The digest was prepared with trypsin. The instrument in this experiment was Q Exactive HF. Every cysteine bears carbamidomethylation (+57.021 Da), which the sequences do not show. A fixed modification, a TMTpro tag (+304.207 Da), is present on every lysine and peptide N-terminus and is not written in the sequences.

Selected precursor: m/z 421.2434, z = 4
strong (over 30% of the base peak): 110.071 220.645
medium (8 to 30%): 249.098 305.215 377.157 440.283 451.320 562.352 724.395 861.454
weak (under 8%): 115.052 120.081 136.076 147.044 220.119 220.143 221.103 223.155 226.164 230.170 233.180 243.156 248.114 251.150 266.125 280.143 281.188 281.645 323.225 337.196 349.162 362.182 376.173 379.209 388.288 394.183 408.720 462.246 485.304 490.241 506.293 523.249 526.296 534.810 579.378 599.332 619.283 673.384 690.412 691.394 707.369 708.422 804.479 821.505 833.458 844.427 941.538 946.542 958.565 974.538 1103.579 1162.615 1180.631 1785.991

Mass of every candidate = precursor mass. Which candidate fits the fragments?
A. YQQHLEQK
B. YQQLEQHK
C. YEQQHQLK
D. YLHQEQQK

A - YQQHLEQK. Matched b and y ions per candidate: 10 for A, 4 for B, 2 for C and 4 for D.

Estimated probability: 0.99
Fragment matches: 451.32 y1; 226.16 y1^2+; 579.38 y2; 708.42 y3; 821.51 y4; 958.57 y5; 724.40 b3; 861.45 b4; 974.54 b5; 1103.58 b6; 562.35 y2-17; 690.41 y3-18; 691.39 y3-17; 804.48 y4-17; 941.54 y5-17; 534.81 y6-18^2+; 599.33 y7-17^2+; 707.37 b3-17; 844.43 b4-17; 440.28 a1; 833.46 a4; 946.54 a5; 223.16 HL-28 internal; 251.15 HL internal; 266.13 QH internal; 379.21 QHL internal; 394.18 QQH internal; 110.07 immonium H; 136.08 immonium Y; 305.22 cleaved tag